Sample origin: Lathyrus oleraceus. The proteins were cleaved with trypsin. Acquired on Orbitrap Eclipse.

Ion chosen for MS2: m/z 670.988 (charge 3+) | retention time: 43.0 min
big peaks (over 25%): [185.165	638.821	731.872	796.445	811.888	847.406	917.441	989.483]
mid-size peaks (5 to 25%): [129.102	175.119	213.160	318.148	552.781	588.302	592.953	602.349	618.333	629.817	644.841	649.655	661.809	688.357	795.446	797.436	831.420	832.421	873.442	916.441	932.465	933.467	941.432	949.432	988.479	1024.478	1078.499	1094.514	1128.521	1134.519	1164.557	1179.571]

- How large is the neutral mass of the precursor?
  Take the m/z, subtract 1.00728, multiply what remains by 3, and you get 2009.942 Da.

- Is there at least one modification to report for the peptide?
  Yes - oxidation on M3 and carbamidomethylation on C5.

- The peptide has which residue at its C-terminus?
  Arginine (R)

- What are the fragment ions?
  175.119 -> y1+; 318.148 -> b3+; 552.781 -> y9++; 588.302 -> y10++; 618.333 -> y5+; 644.841 -> y11++; 649.655 -> parent-CH4SO+++; 688.357 -> y12++; 731.872 -> y13++; 811.888 -> y14++; 847.406 -> y15++; 917.441 -> y17-CH4SO++; 949.432 -> y17++

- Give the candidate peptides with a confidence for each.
  LGM[+15.9949]AC[+57.0215]SSLASQDRPQFAR
Confidence: very strong

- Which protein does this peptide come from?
  CRAL-TRIO domain-containing protein (KIW84_075952, A0A9D4VV54, Pisum sativum), residues 269 to 286.

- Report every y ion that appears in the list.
  y1, y5, y9, y10, y11, y12, y13, y14, y15 and y17.

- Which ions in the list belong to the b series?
  b3.

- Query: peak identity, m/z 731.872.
  Peak m/z 731.872 -> y13++: the last 13 residues (SSLASQDRPQFAR), charge 2+.